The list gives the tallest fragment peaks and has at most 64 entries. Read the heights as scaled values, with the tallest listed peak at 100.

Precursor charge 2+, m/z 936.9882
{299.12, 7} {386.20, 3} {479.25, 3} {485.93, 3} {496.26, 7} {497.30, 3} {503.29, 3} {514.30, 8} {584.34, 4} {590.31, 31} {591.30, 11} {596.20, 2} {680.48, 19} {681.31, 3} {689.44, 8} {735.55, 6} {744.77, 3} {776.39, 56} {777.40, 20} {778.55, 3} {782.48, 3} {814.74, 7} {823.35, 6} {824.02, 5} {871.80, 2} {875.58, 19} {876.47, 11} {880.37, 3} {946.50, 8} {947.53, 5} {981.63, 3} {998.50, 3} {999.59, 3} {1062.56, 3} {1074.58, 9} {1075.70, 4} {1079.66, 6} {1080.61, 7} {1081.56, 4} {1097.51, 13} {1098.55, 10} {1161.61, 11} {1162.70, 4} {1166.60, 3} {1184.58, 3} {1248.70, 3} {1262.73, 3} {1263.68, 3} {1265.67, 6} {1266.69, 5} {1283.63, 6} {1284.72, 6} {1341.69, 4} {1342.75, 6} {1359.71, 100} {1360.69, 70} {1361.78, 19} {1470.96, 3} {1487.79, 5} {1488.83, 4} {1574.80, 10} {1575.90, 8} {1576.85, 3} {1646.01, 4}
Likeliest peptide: NLASQPTSQAVSVSQEVK 0.99
PTMs: none
Calculated monoisotopic mass: 1871.9589 Da
Precursor error: +1.6 ppm
Intensity explained: 82%
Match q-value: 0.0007
Neutral mass: 1871.962 Da
Order taken from the database: N1-A3, Q15-K18
Labelled peaks:
- b3, 299.12
- b4, 386.20
- b5-H2O, 496.26
- y4, 503.29
- b5, 514.30
- y5, 590.31
- y5 iso1, 591.30
- y13++, 680.48
- y6, 689.44
- y7, 776.39
- y7 iso1, 777.40
- b8-NH3, 782.48
- y8, 875.58
- y8 iso1, 876.47
- y9, 946.50
- y9 iso1, 947.53
- b10, 998.50
- y10, 1074.58
- y10 iso1, 1075.70
- b11-H2O, 1079.66
- b11-NH3, 1080.61
- b11-NH3 iso1, 1081.56
- b11, 1097.51
- b11 iso1, 1098.55
- y11, 1161.61
- y11 iso1, 1162.70
- b12-H2O, 1166.60
- b12, 1184.58
- y12, 1262.73
- y12 iso1, 1263.68
- b13-H2O, 1265.67
- b13, 1283.63
- y13-H2O, 1341.69
- y13, 1359.71
- y13 iso1, 1360.69
- y14, 1487.79
- y14 iso1, 1488.83
- y15, 1574.80
- y15 iso1, 1575.90

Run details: Organisms in this study: Mesomycoplasma hyopneumoniae 232 and Mycoplasma feriruminatoris. Sample conditions: strain: 232; material: cells; medium: Hayflick medium without glucose with 0.5% sodium pyruvate; time: 48 h growth. The proteins underwent trypsin digestion. The spectra come from LTQ Orbitrap Velos, and fragmentation was by CID. Fragment tolerance: 0.5 m/z.